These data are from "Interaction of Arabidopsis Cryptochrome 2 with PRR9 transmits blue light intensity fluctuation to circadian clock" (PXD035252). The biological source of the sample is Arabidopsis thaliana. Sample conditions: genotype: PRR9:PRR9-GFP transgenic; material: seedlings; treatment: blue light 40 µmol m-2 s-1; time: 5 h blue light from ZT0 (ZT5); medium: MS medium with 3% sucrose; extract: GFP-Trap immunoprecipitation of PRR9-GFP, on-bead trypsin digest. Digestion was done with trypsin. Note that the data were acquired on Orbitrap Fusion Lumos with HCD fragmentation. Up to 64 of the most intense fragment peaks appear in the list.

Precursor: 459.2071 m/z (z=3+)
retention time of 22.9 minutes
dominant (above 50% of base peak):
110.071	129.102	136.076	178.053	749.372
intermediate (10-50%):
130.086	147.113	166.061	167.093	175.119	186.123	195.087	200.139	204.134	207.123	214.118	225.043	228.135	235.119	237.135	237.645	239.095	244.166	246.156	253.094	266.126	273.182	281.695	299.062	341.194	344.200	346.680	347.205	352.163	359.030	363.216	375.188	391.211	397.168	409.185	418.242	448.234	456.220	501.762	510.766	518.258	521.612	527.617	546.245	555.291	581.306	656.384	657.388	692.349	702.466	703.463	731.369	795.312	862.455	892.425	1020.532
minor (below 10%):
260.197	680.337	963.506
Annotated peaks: 175.119 -> y1 | 246.156 -> y2 | 347.205 -> y3 | 418.242 -> y4 | 581.306 -> y5 | 397.168 -> b3 | 795.312 -> b7 | 110.071 -> imm H | 136.076 -> imm Y
Proposed peptide: MAH[Carbamidomethyl]PDGEYATAR, toss-up; [Carbamidomethyl]-MAHPDGEYATAR, long shot
Neutral mass: 1374.599 Da